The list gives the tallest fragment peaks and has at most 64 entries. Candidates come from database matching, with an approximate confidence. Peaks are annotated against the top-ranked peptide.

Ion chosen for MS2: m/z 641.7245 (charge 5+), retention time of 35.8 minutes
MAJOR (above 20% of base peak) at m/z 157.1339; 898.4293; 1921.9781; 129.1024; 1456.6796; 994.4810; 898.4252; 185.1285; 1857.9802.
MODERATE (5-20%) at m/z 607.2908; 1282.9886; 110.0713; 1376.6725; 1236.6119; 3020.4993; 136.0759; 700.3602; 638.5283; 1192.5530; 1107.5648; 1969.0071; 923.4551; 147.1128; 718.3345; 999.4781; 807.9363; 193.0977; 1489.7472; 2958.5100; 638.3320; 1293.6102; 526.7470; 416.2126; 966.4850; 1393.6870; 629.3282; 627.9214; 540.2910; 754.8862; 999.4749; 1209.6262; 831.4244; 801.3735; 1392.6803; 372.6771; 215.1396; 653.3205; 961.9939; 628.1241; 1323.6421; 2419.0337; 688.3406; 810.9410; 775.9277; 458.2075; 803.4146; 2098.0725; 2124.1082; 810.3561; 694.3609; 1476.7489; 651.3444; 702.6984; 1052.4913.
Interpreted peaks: {"y1+": 147.11, "y5+": 607.29, "y6++": 372.68, "y7+": 801.37, "y8+": 898.43, "y9+": 999.47, "y13+": 1456.68, "y18+": 1969.01, "y19+": 2098.07, "y26+": 3020.50, "b2+": 185.13, "b6+": 718.33, "b7+": 831.42, "b7++": 416.21, "b8+": 994.48, "b9+": 1107.56, "b10+": 1236.61, "y1-H2O+": 129.10, "y13-CH4SO+": 1392.68, "b12-H2O+": 1376.67, "b13-H2O+": 1489.75, "a2+": 157.13, "a8+": 966.49, "p-NH3^5": 638.33, "int(TL)": 215.14, "int(PNM(ox)V)": 458.21, "immonium H": 110.07, "immonium Y": 136.08, "p-NH3^5 isotope": 638.53, "y13-CH4SO+ isotope": 1393.69}
Proposed peptide: ALSDH(cam)HIYLEGTLLKPNM(ox)VTPGHAC(cam)TQK (very low, 30%); alternatively ALSDHH(cam)IYLEGTLLKPNM(ox)VTPGHAC(cam)TQK (very low, 30%); alternatively ALSD(cam)HHIYLEGTLLKPNM(ox)VTPGHAC(cam)TQK (very low, 10%)

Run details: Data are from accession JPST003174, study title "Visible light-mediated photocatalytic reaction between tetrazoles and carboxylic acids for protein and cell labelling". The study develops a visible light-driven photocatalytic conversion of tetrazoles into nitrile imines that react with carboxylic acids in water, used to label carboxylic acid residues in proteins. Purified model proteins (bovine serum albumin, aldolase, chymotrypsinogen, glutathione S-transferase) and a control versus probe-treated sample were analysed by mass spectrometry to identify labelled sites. The sample: material: aldolase protein. Peptides were generated by digestion with trypsin. Fragmentation = HCD.